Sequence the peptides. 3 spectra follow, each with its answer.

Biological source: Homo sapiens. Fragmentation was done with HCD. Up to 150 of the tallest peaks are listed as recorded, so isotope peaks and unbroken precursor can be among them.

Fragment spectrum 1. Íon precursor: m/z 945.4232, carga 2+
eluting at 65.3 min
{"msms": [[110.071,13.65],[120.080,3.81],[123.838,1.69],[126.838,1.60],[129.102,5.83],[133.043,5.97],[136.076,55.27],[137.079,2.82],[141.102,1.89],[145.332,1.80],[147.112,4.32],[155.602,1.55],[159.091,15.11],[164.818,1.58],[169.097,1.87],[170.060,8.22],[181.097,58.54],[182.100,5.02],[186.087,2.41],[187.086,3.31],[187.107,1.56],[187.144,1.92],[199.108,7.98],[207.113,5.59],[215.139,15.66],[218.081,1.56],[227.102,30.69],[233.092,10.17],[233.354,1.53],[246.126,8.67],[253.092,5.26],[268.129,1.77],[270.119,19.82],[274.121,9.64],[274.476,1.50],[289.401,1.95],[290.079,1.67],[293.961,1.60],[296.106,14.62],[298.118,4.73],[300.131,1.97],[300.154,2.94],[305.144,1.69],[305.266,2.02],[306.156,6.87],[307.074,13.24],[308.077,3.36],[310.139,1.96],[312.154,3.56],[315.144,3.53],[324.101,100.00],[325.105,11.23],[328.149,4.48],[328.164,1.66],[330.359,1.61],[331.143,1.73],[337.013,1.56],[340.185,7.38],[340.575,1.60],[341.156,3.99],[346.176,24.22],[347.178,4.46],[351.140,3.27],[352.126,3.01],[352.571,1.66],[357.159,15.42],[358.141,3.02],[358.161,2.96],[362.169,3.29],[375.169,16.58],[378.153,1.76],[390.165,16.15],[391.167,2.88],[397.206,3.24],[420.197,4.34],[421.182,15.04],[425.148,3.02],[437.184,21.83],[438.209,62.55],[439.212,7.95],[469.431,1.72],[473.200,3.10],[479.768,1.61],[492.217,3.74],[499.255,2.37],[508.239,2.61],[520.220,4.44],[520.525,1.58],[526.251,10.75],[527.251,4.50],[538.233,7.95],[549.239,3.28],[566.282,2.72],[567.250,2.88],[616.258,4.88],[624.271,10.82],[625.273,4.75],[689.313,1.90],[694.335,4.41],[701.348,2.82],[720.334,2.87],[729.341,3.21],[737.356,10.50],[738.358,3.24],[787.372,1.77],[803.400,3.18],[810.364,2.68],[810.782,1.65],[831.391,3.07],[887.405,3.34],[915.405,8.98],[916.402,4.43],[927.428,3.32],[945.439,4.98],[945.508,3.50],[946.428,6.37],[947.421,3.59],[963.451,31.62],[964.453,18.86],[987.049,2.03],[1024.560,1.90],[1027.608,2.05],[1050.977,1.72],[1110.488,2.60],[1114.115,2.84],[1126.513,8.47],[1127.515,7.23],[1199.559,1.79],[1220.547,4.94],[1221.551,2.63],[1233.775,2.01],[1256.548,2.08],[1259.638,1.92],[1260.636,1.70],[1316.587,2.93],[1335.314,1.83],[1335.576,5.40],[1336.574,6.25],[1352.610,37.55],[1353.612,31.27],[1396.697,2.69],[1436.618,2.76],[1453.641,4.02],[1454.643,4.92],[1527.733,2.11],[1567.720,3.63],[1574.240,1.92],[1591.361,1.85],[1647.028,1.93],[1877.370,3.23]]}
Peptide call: YC[Carbamidomethyl]LTPEYPELGEPAHN
Est. probability: 99%
Modifications: carbamidomethylation on C2
Fragment annotation: 324.10 = b2 | 438.21 = y4 | 181.10 = int TP-H2O | 136.08 = immonium Y | 1352.61 = y12 | 963.45 = y9 | 1353.61 = y12 M+1 | 227.10 = int PE | 437.18 = b3 | 270.12 = y2 | 964.45 = y9 M+1 | 375.17 = int C[Carbamidomethyl]LT | 390.17 = int PEY | 215.14 = int LT | 357.16 = int C[Carbamidomethyl]LT-H2O | 421.18 = y4-NH3 | 296.11 = a2 | 110.07 = immonium H | 325.11 = b2 M+1 | 624.27 = y6 | 526.25 = int PELGE | 737.36 = y7 | 274.12 = int C[Carbamidomethyl]L | 246.13 = int C[Carbamidomethyl]L-CO | 1126.51 = y10 | 199.11 = int TP | 439.21 = y4 M+1 | 538.23 = b4 | 340.19 = int PEL | 1127.52 = y10 M+1 | 306.16 = int PAH | 1336.57 = y12-NH3 M+1 | 133.04 = immonium C(cam) | 1335.58 = y12-NH3 | 253.09 = y2-NH3 | 182.10 = int TP-H2O M+1 | 616.26 = int PEYPE | 625.27 = y6 M+1 | 527.25 = int PELGE M+1 | 328.15 = int TPE | 520.22 = b4-H2O | 420.20 = y4-H2O | 341.16 = y3 | 549.24 = y5-H2O | 397.21 = int PELG | 738.36 = y7 M+1 | 729.34 = int PEYPEL | 358.16 = int C[Carbamidomethyl]LT-H2O M+1 | 300.15 = int ELG | 567.25 = y5 | 391.17 = int PEY M+1 | 720.33 = y7-NH3 | 137.08 = immonium Y M+1 | 1436.62 = y13-NH3 | 310.14 = int TPE-H2O | 187.14 = int LT-CO | 141.10 = int PA-CO | 169.10 = int PA

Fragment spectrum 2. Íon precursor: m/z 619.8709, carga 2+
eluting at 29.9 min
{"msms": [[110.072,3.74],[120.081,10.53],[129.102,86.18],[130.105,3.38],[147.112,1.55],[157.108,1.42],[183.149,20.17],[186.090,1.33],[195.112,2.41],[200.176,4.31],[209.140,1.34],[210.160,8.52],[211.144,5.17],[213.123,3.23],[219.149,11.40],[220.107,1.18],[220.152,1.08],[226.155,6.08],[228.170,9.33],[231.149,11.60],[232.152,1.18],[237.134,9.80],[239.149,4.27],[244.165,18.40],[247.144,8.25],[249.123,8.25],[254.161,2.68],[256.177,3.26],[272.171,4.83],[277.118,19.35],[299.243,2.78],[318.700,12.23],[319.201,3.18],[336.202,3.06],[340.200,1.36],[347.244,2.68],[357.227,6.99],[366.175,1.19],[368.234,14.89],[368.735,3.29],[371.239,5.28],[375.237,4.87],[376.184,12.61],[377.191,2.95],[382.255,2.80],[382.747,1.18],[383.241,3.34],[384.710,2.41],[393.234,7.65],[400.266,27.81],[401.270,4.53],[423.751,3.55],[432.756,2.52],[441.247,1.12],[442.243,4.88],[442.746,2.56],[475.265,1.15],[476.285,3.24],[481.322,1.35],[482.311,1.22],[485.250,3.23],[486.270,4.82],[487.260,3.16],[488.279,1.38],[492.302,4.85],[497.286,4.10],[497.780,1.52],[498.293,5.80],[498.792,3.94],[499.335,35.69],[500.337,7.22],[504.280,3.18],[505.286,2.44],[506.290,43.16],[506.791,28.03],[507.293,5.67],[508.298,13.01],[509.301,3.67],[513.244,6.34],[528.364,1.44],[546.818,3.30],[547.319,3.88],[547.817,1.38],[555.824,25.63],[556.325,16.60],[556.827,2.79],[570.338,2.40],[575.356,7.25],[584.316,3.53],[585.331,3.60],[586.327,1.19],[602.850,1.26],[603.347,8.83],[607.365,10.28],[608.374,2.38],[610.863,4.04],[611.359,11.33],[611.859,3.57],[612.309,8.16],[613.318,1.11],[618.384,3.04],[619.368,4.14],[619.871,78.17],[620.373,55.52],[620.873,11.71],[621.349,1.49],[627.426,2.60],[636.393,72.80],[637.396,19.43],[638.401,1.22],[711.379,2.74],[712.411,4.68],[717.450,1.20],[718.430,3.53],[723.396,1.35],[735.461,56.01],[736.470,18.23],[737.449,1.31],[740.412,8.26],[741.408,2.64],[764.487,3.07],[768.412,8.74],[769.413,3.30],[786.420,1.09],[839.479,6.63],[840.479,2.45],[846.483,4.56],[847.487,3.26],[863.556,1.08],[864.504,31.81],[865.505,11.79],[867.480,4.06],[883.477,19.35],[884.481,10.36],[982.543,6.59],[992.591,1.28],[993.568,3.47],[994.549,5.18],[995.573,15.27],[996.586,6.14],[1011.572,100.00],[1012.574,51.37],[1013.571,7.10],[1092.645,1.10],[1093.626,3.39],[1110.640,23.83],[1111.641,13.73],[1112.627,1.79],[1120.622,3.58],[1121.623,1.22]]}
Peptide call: KVFEVHVRPK
Est. probability: 99%
Modifications: none
Fragment annotation: 1011.57 = y8 | 129.10 = y1-H2O | 619.87 = prec++ | 636.39 = y5 | 735.46 = y6 | 620.37 = prec++ M+1 | 1012.57 = y8 M+1 | 506.29 = y8++ | 499.34 = y4 | 864.50 = y7 | 506.79 = y8++ M+1 | 400.27 = y3 | 555.82 = y9++ | 1110.64 = y9 | 637.40 = y5 M+1 | 277.12 = int FE | 244.17 = y2 | 736.47 = y6 M+1 | 556.33 = y9++ M+1 | 995.57 = b8 | 368.23 = y6++ | 1111.64 = y9 M+1 | 376.18 = int VFE | 318.70 = y5++ | 865.51 = y7 M+1 | 620.87 = prec++ M+2 | 219.15 = int VF-CO | 611.36 = prec-NH3++ | 120.08 = immonium F | 237.13 = int VH | 228.17 = b2 | 603.35 = b5 | 210.16 = b2-H2O | 740.41 = b6 | 247.14 = int VF | 249.12 = int FE-CO | 393.23 = int HVR | 575.36 = a5 | 500.34 = y4 M+1 | 1013.57 = y8 M+2 | 357.23 = b3-H2O | 839.48 = b7 | 513.24 = int FEVH | 226.16 = y2-H2O | 498.29 = b8++ | 507.29 = y8++ M+2 | 994.55 = y8-NH3 | 211.14 = b2-NH3 | 375.24 = b3 | 492.30 = int VHVR | 486.27 = b4-H2O | 712.41 = a6 | 401.27 = y3 M+1 | 200.18 = a2 | 497.29 = y8-H2O++ | 610.86 = prec-H2O++ | 498.79 = b8++ M+1 | 547.32 = b9++ M+1 | 110.07 = immonium H | 611.86 = prec-NH3++ M+1 | 423.75 = y7-H2O++ | 718.43 = y6-NH3 | 993.57 = y8-H2O | 130.11 = y1-H2O M+1 | 383.24 = y3-NH3 | 546.82 = b9++ | 368.74 = y6++ M+1 | 256.18 = int VR | 476.29 = a4 | 504.28 = b4 | 319.20 = y5++ M+1 | 336.20 = int VHV | 377.19 = int VFE M+1 | 382.26 = y3-H2O | 556.83 = y9++ M+2 | 347.24 = a3 | 254.16 = int RP | 432.76 = y7++ | 840.48 = b7 M+1 | 147.11 = y1 | 497.78 = y8-NH3++ | 547.82 = b9++ M+2 | 481.32 = y4-H2O | 209.14 = int VH-CO | 482.31 = y4-NH3 | 638.40 = y5 M+2 | 366.18 = int EVH | 586.33 = b5-NH3 | 220.15 = int VF-CO M+1

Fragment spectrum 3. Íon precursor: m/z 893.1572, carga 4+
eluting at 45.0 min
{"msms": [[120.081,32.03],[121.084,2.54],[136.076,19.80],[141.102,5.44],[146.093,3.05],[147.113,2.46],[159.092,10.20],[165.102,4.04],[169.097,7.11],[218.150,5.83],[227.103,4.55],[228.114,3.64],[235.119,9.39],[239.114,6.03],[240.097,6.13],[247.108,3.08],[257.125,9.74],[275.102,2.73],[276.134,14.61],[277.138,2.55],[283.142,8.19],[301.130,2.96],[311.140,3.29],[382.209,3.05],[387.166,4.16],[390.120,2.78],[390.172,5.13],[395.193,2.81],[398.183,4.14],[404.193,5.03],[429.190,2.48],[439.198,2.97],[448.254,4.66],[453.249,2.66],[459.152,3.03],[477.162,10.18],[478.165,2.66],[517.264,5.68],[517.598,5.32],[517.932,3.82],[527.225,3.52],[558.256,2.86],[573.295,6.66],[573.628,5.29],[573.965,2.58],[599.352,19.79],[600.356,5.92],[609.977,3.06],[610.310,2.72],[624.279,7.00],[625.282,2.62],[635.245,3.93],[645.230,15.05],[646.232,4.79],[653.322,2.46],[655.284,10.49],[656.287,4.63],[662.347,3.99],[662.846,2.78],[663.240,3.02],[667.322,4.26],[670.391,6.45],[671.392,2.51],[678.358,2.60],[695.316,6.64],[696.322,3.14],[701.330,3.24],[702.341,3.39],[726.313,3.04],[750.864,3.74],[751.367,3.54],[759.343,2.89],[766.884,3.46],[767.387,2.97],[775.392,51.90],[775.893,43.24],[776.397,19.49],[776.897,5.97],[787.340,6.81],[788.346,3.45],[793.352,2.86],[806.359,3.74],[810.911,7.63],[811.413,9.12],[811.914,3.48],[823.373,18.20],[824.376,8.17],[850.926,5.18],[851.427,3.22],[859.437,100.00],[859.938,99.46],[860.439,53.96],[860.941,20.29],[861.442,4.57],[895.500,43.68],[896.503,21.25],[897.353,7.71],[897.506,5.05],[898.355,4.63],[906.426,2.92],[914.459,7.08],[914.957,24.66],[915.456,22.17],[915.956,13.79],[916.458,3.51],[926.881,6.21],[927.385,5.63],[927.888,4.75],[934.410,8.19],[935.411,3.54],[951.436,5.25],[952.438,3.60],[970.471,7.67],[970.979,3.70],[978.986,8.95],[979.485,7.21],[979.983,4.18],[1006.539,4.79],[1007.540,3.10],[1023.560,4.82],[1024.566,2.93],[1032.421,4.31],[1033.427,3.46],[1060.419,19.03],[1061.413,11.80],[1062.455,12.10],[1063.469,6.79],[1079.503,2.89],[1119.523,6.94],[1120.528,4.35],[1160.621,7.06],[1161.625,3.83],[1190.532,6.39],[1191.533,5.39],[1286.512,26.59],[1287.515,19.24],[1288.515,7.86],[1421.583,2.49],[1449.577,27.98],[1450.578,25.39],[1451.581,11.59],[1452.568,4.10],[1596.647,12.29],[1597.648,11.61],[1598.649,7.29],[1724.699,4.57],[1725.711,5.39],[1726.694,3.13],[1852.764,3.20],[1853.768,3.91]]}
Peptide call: [Gln->pyro-Glu]-QYDSWPHYPEYFQQPAPEYHQPQAPANVAK
Est. probability: 99%
Modifications: cyclisation to pyroglutamate on the N-terminus
Fragment annotation: 859.44 = y16++ | 859.94 = y16++ M+1 | 860.44 = y16++ M+2 | 775.39 = y14++ | 895.50 = y9 | 775.89 = y14++ M+1 | 120.08 = immonium F | 1449.58 = b11 | 1286.51 = b10 | 1450.58 = b11 M+1 | 914.96 = y17-NH3++ | 915.46 = y17-NH3++ M+1 | 896.50 = y9 M+1 | 860.94 = y16++ M+3 | 136.08 = immonium Y | 599.35 = y6 | 776.40 = y14++ M+2 | 1287.52 = b10 M+1 | 1060.42 = b8 | 645.23 = b5-H2O | 276.13 = int FQ | 915.96 = y17-NH3++ M+2 | 1596.65 = b12 | 1061.41 = b8 M+1 | 1597.65 = b12 M+1 | 1451.58 = b11 M+2 | 655.28 = int PEYHQ | 159.09 = immonium W | 477.16 = b4 | 257.13 = int QQ | 235.12 = int PH | 811.41 = y15++ M+1 | 978.99 = y18-NH3++ | 283.14 = int PAN | 1288.52 = b10 M+2 | 897.35 = b7 | 810.91 = y15++ | 1598.65 = b12 M+2 | 979.49 = y18-NH3++ M+1 | 169.10 = int PA | 914.46 = y17-H2O++ | 1160.62 = y11 | 624.28 = int PHYPE | 787.34 = int PHYPEY | 573.30 = y16+++ | 695.32 = int PAPEYH | 670.39 = y7 | 926.88 = b14++ | 776.90 = y14++ M+3 | 600.36 = y6 M+1 | 218.15 = y2 | 517.26 = y14+++ | 927.39 = b14++ M+1 | 141.10 = int PA-CO | 1725.71 = b13 M+1 | 517.60 = y14+++ M+1 | 573.63 = y16+++ M+1 | 850.93 = y16-NH3++ | 897.51 = y9 M+2 | 404.19 = int FQQ | 1023.56 = y10 | 1006.54 = y10-NH3 | 646.23 = b5-H2O M+1 | 927.89 = b14++ M+2 | 448.25 = y9++ | 656.29 = int PEYHQ M+1 | 898.36 = b7 M+1 | 1724.70 = b13 | 227.10 = int PE | 1032.42 = a8 | 979.98 = y18-NH3++ M+2 | 398.18 = int PHY | 662.35 = y12++ | 635.25 = b10-NH3++ | 1853.77 = b14 M+1 | 1161.63 = y11 M+1 | 517.93 = y14+++ M+2 | 527.23 = int HYPE | 916.46 = y17-NH3++ M+3 | 811.91 = y15++ M+2 | 1033.43 = a8 M+1 | 766.88 = y14-NH3++ | 788.35 = int PHYPEY M+1 | 311.14 = int YF | 851.43 = y16-NH3++ M+1 | 1852.76 = b14 | 696.32 = int PAPEYH M+1 | 1007.54 = y10-NH3 M+1 | 247.11 = a2 | 382.21 = int PANV | 459.15 = b4-H2O | 663.24 = b5 | 767.39 = y14-NH3++ M+1 | 439.20 = int YFQ | 301.13 = int HY | 1024.57 = y10 M+1 | 793.35 = int PEYFQQ | 558.26 = int PAPEY | 395.19 = int PAPE | 662.85 = y12++ M+1 | 275.10 = b2 | 453.25 = int PANVA | 478.17 = b4 M+1 | 625.28 = int PHYPE M+1 | 573.97 = y16+++ M+2 | 277.14 = int FQ M+1 | 121.08 = immonium F M+1 | 671.39 = y7 M+1 | 1421.58 = a11 | 429.19 = int YHQ | 147.11 = y1